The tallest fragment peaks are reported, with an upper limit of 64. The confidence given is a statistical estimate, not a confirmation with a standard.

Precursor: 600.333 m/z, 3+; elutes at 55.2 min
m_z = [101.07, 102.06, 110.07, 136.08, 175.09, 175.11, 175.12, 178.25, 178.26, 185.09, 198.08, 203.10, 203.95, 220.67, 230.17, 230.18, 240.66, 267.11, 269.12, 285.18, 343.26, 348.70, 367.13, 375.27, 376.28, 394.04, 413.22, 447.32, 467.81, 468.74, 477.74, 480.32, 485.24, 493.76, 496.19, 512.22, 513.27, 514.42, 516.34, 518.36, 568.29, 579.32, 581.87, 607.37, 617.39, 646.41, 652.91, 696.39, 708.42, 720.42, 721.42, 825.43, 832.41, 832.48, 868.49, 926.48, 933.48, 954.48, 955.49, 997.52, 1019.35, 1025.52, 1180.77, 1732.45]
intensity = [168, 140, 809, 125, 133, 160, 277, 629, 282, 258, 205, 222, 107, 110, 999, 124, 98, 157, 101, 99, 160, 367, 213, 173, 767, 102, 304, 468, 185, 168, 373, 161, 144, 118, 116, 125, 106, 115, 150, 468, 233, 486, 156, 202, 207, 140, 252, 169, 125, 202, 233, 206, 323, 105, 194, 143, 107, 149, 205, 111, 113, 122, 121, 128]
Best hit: [+229.1629]-IHTDEEAQQAAK[+229.1629]
Confidence: 99%
Next best: none in contention
Modifications: a TMT 6/10/11-plex tag on the N-terminus and a TMT 6/10/11-plex tag on K12; Theoretical neutral mass: 1797.9627 Da; Share of listed intensity explained: 47%; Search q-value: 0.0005; Protein's organism: Desulfitobacterium hafniense; Observed mass: 1797.977 Da; Residues the ladder does not order: T3-D4
Fragment annotation: tag ion 230.17; H immonium 110.07; y1+ 376.28; y2+ 447.32; y3+ 518.36; b6++ 477.74; b4++ 348.70; b5++ 413.22; b8-H2O++ 568.29; b5+ 825.43; b4+ 696.39; Q immonium 101.07; b6-H2O++ 468.74; b2+ 480.32; b1+ 343.26; b6+ 954.48; a6+ 926.48; E immonium 102.06; y4+ 646.41; b7+ 1025.52; a7+ 997.52; b7++ 513.27; b2++ 240.66

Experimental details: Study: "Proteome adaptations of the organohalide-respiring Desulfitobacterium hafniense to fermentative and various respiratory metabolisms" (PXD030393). The sample comes from Desulfitobacterium hafniense DCB-2. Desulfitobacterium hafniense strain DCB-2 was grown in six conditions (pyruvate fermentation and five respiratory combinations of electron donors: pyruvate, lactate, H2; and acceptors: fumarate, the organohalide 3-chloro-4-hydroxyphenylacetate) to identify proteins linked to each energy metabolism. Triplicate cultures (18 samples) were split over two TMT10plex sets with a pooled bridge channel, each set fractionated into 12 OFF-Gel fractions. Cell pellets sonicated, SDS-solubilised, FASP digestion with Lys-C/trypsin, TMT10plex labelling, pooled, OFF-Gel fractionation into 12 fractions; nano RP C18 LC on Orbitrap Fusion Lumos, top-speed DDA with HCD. Enzyme: trypsin. The peptide ions were fragmented by HCD; the mass spectrometer was Orbitrap Fusion Lumos.